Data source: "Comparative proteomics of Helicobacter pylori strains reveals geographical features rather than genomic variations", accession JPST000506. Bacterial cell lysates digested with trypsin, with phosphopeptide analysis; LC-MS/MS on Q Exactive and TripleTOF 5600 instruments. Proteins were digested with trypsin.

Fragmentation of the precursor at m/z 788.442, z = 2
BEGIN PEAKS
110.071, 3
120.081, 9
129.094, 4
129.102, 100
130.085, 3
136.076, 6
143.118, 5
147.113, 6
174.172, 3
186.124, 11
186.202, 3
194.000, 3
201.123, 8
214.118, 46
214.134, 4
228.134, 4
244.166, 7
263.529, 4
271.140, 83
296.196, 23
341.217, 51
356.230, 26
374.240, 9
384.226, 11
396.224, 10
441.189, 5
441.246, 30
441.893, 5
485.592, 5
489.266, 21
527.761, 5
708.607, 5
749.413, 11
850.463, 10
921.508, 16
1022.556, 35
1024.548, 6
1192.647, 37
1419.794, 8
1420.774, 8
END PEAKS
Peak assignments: y1 +K 147.113, y3 +NL 374.240, y4 +D 489.266, y6 +FL 749.413, y7 +T 850.463, y8 +A 921.508, y9 +T 1022.556, y11 +GI 1192.647, y14 +GGI 1419.794, b2 +[Carbamidomethyl]-VG 214.118, b3 +G 271.140, b4 +I 384.226, b5 +G 441.246, y1-NH3 130.085, y3-H2O 356.230, a1 129.102, a2 186.124, internal NL 228.134, internal GIGI 341.217, imm. F 120.081
Putative IDs:
#1 [Carbamidomethyl]-VGGIGITATFLDNLK, 0.90
Mods: carbamidomethylation on the N-terminus
Formula: C71H118N18O22
Calculated monoisotopic mass: 1574.8668 Da
Matched intensity: 81%
Backbone bonds with an ion: 12 of 14
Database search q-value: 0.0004
From protein: Bifunctional DNA-directed RNA polymerase subunit beta-beta' (rpoBC, O25806)